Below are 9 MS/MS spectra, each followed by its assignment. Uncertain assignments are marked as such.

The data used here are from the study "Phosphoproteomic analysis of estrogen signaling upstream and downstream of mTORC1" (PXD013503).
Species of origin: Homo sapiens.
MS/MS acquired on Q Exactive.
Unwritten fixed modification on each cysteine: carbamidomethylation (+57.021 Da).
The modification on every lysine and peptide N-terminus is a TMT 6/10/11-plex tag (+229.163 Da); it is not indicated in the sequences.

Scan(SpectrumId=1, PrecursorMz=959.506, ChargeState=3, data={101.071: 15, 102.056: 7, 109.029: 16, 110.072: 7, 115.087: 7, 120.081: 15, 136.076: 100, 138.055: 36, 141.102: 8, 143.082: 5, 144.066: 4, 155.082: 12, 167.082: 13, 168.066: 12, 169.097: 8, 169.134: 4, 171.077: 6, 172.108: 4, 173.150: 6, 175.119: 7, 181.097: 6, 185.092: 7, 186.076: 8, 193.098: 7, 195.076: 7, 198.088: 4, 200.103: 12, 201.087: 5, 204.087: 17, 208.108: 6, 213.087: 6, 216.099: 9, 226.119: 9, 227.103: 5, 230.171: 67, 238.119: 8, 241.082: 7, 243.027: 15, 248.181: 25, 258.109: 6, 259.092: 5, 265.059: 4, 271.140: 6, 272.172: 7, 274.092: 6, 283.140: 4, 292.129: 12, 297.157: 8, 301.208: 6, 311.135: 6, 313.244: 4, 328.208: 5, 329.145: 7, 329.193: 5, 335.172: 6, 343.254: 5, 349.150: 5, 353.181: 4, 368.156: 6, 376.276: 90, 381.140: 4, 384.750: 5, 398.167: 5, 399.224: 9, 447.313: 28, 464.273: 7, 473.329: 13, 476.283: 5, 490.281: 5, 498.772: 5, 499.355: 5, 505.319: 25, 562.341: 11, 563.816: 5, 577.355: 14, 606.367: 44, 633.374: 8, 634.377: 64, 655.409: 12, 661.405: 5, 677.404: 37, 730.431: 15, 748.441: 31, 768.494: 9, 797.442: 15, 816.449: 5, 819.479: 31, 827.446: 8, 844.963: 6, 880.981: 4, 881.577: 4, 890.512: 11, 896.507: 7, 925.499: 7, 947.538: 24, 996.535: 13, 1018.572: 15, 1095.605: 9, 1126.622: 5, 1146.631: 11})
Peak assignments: none made
Matches: not identified

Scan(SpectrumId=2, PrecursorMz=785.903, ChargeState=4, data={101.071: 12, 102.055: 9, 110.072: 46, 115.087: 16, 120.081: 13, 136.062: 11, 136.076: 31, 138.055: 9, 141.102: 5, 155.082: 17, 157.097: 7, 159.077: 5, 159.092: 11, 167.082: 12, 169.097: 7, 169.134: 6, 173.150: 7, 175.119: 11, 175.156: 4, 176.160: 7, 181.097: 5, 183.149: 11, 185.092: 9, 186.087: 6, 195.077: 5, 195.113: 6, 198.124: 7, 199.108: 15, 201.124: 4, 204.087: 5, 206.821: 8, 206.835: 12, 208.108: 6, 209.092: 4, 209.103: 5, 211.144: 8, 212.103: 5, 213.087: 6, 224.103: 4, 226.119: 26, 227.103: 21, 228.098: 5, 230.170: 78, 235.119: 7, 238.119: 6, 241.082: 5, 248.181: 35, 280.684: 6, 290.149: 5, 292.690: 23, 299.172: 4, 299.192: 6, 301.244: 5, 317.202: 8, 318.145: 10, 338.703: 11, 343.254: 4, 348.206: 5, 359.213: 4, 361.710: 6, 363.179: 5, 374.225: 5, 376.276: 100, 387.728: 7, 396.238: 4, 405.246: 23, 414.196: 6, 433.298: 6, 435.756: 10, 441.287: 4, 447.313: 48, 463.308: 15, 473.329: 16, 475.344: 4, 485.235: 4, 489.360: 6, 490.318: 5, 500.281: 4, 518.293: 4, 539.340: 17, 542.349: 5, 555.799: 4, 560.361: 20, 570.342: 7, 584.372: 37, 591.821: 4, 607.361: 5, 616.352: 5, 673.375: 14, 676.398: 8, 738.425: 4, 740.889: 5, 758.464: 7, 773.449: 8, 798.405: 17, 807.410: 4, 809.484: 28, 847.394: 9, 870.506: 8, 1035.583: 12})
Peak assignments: none made
Matches: not identified

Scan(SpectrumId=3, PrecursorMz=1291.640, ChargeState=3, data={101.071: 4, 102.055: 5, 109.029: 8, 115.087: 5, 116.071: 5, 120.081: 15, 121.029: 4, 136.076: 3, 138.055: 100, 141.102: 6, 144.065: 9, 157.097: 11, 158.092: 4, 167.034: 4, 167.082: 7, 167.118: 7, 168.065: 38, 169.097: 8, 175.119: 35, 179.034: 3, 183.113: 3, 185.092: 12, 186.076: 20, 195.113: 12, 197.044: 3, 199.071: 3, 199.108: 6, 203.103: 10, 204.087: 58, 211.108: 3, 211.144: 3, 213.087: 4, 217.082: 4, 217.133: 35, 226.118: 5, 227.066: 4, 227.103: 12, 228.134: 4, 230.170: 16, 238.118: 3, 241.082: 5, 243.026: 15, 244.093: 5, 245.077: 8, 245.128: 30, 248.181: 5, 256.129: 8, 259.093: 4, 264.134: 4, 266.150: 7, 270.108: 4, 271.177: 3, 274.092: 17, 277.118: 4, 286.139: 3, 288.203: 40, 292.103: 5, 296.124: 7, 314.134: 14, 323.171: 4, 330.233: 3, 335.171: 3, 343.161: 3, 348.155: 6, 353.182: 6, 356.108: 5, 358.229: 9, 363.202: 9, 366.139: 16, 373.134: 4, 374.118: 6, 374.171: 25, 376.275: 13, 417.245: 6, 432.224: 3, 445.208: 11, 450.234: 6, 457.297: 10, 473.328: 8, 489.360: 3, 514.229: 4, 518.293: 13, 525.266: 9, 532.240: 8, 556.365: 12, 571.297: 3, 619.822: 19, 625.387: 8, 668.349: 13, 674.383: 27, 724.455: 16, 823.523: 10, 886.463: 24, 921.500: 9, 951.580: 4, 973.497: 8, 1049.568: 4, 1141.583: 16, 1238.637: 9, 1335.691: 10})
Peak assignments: 175.119: y1+ +R, 288.203: y2+ +I, 417.245: y3+ +E, 518.293: y4+ +T, 674.383: y6+ +GV, 886.463: y8+ +PD, 973.497: y9+ +S, 1141.583: y11+ +PA, 571.297: y11++, 1238.637: y12+ +P, 619.822: y12++, 1335.691: y13+ +P, 668.349: y13++, 358.229: b1+ +Q, 457.297: b2+ +V, 556.365: b3+ +V, 921.500: b6+ +S[+79.9663]VV, 1049.568: b7+ +Q, 158.092: y1-NH3+, 271.177: y2-NH3+, 625.387: b4-H3PO4+, 724.455: b5-H3PO4+, 823.523: b6-H3PO4+, 951.580: b7-H3PO4+, 330.233: a1+, 238.118: internal-ASP-H2O, 256.129: internal-ASP, 266.150: internal-PPA, 270.108: internal-PDG, 286.139: internal-EVG, 296.124: internal-SPE-H2O, 314.134: internal-SPE, 343.161: internal-VQD, 348.155: internal-FEA, 353.182: internal-PPAS, 356.108: internal-DEE-H2O, 363.202: internal-PPPA, 366.139: internal-VVS[+79.9663], 373.134: internal-QDE, 374.118: internal-DEE, 374.171: internal-PFE, 445.208: internal-PFEA, 450.234: internal-PPPAS, 532.240: internal-PFEAS, 101.071: imm. Q, 102.055: imm. E, 120.081: imm. F, 230.170: intact tag
Matches:
#1 QVVS[+79.9663]VVQDEEVGLPFEASPESPPPASPDGVTEIR isolated at M+2 (99%)
Share of listed intensity explained: 47%
Cleavages seen: 15 of 33

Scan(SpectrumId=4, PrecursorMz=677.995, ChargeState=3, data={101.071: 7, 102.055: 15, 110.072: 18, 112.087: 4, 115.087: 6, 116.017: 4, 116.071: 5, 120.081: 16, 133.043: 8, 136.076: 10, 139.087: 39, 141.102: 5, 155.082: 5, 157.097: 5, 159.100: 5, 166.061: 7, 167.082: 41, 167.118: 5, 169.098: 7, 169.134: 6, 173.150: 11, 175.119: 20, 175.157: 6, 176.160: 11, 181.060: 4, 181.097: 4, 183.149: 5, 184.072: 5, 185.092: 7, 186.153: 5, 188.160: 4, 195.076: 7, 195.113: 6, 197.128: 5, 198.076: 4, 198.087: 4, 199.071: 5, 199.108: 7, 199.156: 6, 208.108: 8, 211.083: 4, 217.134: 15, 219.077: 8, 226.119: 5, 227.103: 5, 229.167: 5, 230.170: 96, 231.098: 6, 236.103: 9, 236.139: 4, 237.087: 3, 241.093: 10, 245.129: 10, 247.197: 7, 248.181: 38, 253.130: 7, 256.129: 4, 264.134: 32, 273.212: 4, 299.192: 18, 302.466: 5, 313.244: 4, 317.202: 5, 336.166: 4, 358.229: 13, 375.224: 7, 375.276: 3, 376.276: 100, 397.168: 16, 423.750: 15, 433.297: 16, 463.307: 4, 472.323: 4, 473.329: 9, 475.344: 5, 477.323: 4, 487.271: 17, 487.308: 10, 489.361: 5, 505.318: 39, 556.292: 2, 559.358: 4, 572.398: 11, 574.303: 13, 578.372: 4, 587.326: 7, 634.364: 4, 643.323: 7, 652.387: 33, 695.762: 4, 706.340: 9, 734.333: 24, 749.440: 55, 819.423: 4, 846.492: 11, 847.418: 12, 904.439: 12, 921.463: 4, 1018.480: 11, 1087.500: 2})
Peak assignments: 376.276: y1+ +K, 505.318: y2+ +E, 652.387: y3+ +F, 749.440: y4+ +P, 375.224: y4++, 846.492: y5+ +P, 423.750: y5++, 358.229: b1+ +Q, 487.271: b2+ +E, 574.303: b3+ +S, 734.333: b4+ +C, 847.418: b5+ +L, 904.439: b6+ +G, 1018.480: b7+ +N, 487.308: y2-H2O+, 556.292: b3-H2O+, 1087.500: b8-H3PO4+, 706.340: a4+, 819.423: a5+, 101.071: imm. Q, 102.055: imm. E, 120.081: imm. F, 133.043: imm. C(cam), 230.170: intact tag
Matches:
#1 QESCLGNS[+79.9663]PPFEK isolated at M+1 (99%)
Share of listed intensity explained: 46%
Cleavages seen: 12 of 12

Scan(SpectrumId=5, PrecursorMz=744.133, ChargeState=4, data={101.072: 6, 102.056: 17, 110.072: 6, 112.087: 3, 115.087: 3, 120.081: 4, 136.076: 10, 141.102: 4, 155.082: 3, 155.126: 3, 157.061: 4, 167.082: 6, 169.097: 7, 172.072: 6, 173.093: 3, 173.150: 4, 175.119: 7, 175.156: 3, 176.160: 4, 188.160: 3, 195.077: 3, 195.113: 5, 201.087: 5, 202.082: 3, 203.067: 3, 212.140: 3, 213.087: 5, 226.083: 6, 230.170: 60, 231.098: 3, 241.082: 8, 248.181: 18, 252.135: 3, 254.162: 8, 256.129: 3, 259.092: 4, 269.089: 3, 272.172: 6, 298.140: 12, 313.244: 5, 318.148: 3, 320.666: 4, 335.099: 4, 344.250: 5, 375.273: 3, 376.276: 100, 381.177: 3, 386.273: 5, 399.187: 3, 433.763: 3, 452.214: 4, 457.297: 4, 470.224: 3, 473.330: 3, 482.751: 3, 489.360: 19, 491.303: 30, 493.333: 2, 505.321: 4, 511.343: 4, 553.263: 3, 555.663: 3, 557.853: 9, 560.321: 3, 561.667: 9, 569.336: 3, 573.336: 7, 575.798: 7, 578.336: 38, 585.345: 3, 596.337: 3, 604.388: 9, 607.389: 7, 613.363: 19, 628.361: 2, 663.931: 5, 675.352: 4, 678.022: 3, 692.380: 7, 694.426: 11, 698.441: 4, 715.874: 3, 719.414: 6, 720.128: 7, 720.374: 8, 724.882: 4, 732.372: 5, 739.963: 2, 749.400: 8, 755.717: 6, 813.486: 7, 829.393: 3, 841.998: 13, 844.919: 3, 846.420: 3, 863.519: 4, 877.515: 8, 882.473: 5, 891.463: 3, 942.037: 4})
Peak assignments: none made
Matches: unknown

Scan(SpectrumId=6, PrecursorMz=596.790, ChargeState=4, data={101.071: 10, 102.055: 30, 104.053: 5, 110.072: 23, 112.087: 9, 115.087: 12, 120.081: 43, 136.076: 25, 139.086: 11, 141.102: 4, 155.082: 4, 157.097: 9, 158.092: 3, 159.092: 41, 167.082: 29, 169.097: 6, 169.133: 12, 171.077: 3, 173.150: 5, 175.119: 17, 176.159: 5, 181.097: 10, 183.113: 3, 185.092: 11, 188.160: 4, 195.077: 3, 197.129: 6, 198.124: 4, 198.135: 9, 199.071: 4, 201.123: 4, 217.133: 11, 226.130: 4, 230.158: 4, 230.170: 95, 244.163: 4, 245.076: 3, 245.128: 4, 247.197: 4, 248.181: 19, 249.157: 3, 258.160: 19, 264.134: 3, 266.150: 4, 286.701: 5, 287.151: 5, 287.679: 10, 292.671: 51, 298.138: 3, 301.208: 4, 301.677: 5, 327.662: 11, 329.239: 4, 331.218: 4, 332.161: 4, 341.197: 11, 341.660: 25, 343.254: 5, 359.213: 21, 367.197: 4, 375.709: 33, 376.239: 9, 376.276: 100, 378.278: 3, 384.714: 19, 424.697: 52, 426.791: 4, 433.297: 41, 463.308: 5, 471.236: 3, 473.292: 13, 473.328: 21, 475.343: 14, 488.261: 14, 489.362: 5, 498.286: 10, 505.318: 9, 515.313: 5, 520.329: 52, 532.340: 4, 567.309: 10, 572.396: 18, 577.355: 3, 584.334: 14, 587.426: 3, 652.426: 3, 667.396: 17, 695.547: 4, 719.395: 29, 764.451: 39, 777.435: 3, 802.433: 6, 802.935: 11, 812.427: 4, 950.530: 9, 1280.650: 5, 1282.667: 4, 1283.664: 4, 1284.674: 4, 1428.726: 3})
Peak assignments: 376.276: y1+ +K, 433.297: y2+ +G, 520.329: y3+ +S, 667.396: y4+ +F, 764.451: y5+ +P, 950.530: y6+ +W, 719.395: y10++, 359.213: b1+ +E, 515.313: b2+ +R, 258.160: b2++, 341.660: b3++ +S[+79.9663], 802.433: y12-H3PO4++, 498.286: b2-NH3+, 249.157: b2-H2O++, 584.334: b3-H3PO4+, 292.671: b3-H3PO4++, 341.197: b4-H3PO4++, 424.697: b5-H3PO4++, 331.218: a1+, 157.097: internal-PS-CO, 167.082: internal-PS-H2O, 185.092: internal-PS, 217.133: internal-PF-CO, 245.128: internal-PF, 332.161: internal-PSF, 488.261: internal-PSFR, 102.055: imm. E, 112.087: imm. R-NH3, 120.081: imm. F, 159.092: imm. W, 230.170: intact tag, 802.935: y12-H3PO4++ 13C
Matches:
#1 ERS[+79.9663]PS[+79.9663]PSFRWPFSGK isolated at M+1 (98%)
Share of listed intensity explained: 62%
Cleavages seen: 10 of 14

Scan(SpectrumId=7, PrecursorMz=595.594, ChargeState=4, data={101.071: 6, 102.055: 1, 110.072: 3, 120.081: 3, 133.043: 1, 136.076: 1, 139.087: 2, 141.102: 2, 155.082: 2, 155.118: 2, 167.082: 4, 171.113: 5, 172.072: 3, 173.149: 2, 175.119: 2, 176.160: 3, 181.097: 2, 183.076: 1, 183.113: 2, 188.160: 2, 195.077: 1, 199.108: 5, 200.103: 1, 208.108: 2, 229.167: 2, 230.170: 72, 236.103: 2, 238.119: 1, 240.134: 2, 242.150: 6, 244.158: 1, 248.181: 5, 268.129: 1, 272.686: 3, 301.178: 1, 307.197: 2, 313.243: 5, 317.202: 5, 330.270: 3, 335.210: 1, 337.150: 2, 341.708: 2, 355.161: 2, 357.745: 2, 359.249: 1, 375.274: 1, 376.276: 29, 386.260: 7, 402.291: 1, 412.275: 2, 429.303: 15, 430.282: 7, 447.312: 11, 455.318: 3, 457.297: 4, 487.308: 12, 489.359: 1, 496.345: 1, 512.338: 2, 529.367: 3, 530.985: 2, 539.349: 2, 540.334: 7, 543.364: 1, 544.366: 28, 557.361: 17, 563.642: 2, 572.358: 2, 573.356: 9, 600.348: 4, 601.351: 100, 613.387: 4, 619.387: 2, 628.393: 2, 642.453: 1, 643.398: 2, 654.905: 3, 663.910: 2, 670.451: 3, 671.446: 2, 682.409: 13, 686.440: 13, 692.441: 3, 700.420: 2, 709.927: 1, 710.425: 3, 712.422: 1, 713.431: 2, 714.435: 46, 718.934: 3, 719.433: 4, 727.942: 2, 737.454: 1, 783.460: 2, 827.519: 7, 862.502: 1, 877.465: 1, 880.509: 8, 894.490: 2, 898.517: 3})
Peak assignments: 376.276: y1+ +K, 447.312: y2+ +A, 544.366: y3+ +P, 272.686: y3++, 317.202: b1+ +S, 430.282: b2+ +L, 487.308: b3+ +G, 601.351: b4+ +N, 714.435: b5+ +I, 827.519: b6+ +L, 692.441: b9++ +QAK, 359.249: y1-NH3+, 429.303: y2-H2O+, 613.387: y4-H3PO4+, 307.197: y4-H3PO4++, 700.420: y5-H3PO4+, 898.517: y7-H3PO4+, 628.393: y8-H3PO4++, 663.910: y9-H3PO4++, 727.942: y10-H3PO4++, 412.275: b2-H2O+, 402.291: a2+, 573.356: a4+, 686.440: a5+, 171.113: internal-LG, 172.072: internal-GN, 181.097: internal-PT-H2O, 199.108: internal-PT, 200.103: internal-QA, 242.150: internal-LQ, 455.318: internal-KP, 557.361: internal-QAK, 643.398: internal-KPTS, 670.451: internal-LQAK, 101.071: imm. Q, 230.170: intact tag, 671.446: internal-LQAK 13C
Matches:
#1 SLGNILQAKPTSS[+79.9663]PAK (95%)
Share of listed intensity explained: 73%
Cleavages seen: 10 of 15

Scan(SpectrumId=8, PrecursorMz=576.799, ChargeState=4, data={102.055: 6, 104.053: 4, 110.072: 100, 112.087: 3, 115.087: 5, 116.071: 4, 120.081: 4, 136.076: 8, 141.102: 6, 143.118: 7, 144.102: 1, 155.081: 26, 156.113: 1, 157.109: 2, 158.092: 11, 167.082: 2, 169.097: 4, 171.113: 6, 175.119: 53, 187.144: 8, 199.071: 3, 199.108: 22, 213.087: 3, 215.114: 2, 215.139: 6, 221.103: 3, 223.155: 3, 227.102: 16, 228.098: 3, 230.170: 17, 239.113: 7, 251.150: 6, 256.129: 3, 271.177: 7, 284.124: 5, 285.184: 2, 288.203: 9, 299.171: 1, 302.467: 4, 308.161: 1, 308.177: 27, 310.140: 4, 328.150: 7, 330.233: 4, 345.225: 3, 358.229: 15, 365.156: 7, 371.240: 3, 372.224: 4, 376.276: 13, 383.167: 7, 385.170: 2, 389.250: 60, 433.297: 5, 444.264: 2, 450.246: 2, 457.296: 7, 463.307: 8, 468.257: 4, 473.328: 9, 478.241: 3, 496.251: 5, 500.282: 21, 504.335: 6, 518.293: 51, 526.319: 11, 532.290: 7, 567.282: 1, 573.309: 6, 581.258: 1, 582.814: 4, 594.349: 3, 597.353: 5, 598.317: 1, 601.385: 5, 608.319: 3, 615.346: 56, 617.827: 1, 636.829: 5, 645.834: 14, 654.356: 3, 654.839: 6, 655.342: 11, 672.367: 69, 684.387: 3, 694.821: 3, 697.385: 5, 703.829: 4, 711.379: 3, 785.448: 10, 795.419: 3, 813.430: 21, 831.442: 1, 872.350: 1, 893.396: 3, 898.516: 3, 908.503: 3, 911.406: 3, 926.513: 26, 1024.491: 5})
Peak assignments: 175.119: y1+ +R, 288.203: y2+ +L, 389.250: y3+ +T, 518.293: y4+ +E, 615.346: y5+ +P, 308.177: y5++, 672.367: y6+ +G, 785.448: y7+ +L, 358.229: b1+ +Q, 457.296: b2+ +V, 911.406: b6+, 1024.491: b7+ +L, 703.829: b11++, 157.109: y1-H2O+, 158.092: y1-NH3+, 271.177: y2-NH3+, 371.240: y3-H2O+, 372.224: y3-NH3+, 500.282: y4-H2O+, 598.317: y5-NH3+, 299.171: y5-H2O++, 654.356: y6-H2O+, 655.342: y6-NH3+, 526.319: b3-H3PO4+, 597.353: b4-H3PO4+, 684.387: b5-H3PO4+, 813.430: b6-H3PO4+, 893.396: b6-H2O+, 926.513: b7-H3PO4+, 532.290: b8-H3PO4++, 582.814: b9-H3PO4++, 654.839: b11-H3PO4++, 694.821: b11-H2O++, 711.379: b12-H3PO4++, 330.233: a1+, 143.118: internal-GI-CO, 155.081: internal-GP, 171.113: internal-GI, 187.144: internal-TL-CO, 199.108: internal-PE-CO, 215.139: internal-TL, 221.103: internal-HT-H2O, 223.155: internal-LH-CO, 227.102: internal-PE, 239.113: internal-HT, 251.150: internal-LH, 284.124: internal-GPE, 310.140: internal-PET-H2O, 328.150: internal-PET, 383.167: internal-HTSG, 385.170: internal-GPET, 102.055: imm. E, 110.072: imm. H, 112.087: imm. R-NH3, 230.170: intact tag
Matches:
#1 QVS[+79.9663]ASELHTSGILGPETLR (98%)
Share of listed intensity explained: 81%
Cleavages seen: 12 of 18

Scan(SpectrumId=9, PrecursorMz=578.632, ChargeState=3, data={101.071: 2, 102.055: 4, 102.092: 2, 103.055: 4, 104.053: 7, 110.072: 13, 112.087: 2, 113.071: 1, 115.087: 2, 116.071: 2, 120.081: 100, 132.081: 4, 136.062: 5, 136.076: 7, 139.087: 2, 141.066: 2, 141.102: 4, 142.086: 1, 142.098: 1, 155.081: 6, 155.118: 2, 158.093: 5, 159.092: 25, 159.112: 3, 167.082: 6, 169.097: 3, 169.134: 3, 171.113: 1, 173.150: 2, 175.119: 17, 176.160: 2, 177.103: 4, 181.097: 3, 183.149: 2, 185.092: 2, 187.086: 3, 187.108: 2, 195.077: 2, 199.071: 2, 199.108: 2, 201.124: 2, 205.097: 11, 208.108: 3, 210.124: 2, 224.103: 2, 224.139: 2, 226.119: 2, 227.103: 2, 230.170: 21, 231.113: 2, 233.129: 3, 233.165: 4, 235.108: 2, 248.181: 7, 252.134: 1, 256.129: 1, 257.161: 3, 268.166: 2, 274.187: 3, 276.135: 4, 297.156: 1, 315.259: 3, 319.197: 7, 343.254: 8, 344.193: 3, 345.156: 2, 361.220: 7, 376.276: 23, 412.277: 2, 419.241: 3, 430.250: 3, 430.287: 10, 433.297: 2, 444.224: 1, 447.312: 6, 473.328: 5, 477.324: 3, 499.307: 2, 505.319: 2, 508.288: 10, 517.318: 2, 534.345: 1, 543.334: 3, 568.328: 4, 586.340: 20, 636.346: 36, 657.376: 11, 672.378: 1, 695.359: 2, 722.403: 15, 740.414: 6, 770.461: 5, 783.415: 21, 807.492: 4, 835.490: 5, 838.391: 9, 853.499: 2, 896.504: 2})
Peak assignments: 175.119: y1+ +R, 274.187: y2+ +V, 361.220: y3+ +S, 508.288: y4+ +F, 636.346: y6+ +GA, 783.415: y7+ +F, 896.504: y8+ +L, 343.254: b1+ +L, 430.287: b2+ +S, 517.318: b3+ +S, 838.391: b6+ +S[+79.9663]PG, 158.093: y1-NH3+, 257.161: y2-NH3+, 344.193: y3-NH3+, 412.277: b2-H2O+, 499.307: b3-H2O+, 586.340: b4-H3PO4+, 740.414: b6-H3PO4+, 853.499: b7-H3PO4+, 315.259: a1+, 155.081: internal-PG, 159.112: internal-SV-CO, 169.097: internal-SV-H2O, 171.113: internal-GL, 177.103: internal-FG-CO, 187.108: internal-SV, 205.097: internal-FG, 235.108: internal-FS, 268.166: internal-PGL, 276.135: internal-FGA, 112.087: imm. R-NH3, 120.081: imm. F, 230.170: intact tag
Matches:
#1 LSSS[+79.9663]PGLFGAFSVR (95%)
Share of listed intensity explained: 57%
Cleavages seen: 10 of 13